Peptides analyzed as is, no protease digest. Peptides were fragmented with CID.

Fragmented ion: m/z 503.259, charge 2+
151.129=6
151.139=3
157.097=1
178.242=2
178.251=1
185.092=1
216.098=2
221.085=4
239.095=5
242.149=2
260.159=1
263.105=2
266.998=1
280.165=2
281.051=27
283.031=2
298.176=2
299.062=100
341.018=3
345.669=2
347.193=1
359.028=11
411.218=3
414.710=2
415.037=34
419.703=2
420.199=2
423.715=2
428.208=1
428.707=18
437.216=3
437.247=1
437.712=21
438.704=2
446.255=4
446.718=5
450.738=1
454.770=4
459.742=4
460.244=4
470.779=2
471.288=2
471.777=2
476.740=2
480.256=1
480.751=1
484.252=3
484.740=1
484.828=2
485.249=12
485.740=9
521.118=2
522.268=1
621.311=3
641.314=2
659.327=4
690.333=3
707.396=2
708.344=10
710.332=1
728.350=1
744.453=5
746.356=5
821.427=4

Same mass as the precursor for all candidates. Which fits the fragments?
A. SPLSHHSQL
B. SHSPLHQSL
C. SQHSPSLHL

Best fit: A
Count of matched b and y ions: 14 for A, 6 for B and 3 for C.

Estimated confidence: very strong, 99%
Marked peaks:
mz,ion
157.097,a2
185.092,b2
242.149,y2-H2O
260.159,y2
280.165,b3-H2O
298.176,b3
345.669,y6-H2O++
347.193,y3
411.218,y7++
428.707,b8-H2O++
437.712,b8++
450.738,y8-H2O++
459.742,y8++
460.244,y8++ isotope
484.252,y4
522.268,b5
621.311,y5
641.314,b6-H2O
659.327,b6
690.333,y6-H2O
708.344,y6
728.350,b7-H2O
746.356,b7
821.427,y7